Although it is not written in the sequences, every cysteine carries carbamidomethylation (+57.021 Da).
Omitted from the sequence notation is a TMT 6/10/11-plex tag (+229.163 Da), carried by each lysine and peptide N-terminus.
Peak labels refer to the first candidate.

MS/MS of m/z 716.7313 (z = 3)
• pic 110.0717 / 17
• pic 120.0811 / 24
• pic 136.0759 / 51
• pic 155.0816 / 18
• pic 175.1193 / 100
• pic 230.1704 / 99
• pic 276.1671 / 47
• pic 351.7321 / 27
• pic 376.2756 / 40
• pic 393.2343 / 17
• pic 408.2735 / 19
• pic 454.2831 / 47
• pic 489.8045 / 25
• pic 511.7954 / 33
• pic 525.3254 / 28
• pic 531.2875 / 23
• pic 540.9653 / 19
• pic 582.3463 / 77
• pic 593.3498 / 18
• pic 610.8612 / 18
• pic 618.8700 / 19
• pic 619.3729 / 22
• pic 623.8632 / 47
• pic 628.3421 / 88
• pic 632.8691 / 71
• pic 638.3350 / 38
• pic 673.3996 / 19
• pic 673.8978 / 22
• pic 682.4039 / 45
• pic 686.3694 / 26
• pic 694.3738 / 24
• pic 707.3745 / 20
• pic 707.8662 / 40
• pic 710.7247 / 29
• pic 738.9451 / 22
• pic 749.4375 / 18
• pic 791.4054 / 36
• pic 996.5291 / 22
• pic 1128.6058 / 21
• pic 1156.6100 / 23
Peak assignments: 175.12 (y1); 230.17 (cleaved tag); 136.08 (immonium Y); 454.28 (y5++); 511.80 (y6++); 710.72 (precursor-H2O+++); 120.08 (immonium F); 593.35 (b3); 749.44 (b5); 393.23 (b1)
Likeliest peptide: YISVGYVDN(+0.98)KEFVR [0.70]
Neutral mass: 2147.172 Da

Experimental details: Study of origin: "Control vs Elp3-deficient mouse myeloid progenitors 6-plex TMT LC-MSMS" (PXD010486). Species sampled: Mus musculus. The peptides result from digestion with trypsin. Instrument: Q Exactive.